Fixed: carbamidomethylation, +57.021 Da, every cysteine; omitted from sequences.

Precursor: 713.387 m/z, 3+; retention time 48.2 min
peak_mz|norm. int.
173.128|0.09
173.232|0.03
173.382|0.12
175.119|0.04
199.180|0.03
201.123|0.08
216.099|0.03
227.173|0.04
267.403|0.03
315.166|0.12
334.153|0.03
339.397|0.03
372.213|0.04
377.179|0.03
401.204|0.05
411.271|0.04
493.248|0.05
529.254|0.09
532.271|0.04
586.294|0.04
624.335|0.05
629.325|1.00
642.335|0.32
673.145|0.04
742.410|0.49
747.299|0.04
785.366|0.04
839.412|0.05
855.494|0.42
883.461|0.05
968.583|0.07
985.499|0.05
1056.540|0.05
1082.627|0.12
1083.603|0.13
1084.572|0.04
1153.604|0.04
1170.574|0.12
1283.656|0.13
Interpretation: SLAEQLSQQANLLLPLEDR - 99%
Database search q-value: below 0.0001 | Source protein: Chromosome partition protein Smc (smc1, A0A0D8FW87) | Residues: 800-818 | Residues whose order the peaks leave open: S1-L2, A3-E4, L6-Q9, L16-D18
Ions assigned:
  629.325 y5
  742.410 y6
  855.494 y7
  1283.656 b12
  1170.574 b11
  1082.627 y9
  315.166 y5++
  173.128 a2
  529.254 b5
  201.123 b2
  968.583 y8
  1056.540 b10
  985.499 b9
  401.204 b4
  624.335 b6-H2O
  532.271 y4
  175.119 y1
  216.099 SQ internal

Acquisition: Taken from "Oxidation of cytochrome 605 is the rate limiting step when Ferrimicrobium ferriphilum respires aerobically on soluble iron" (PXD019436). The material is from Ferrimicrobium acidiphilum DSM 19497. Sample conditions: strain: DSM 19497; material: cells. The enzyme used for digestion was trypsin. Which instrument and fragmentation? Orbitrap Fusion and HCD.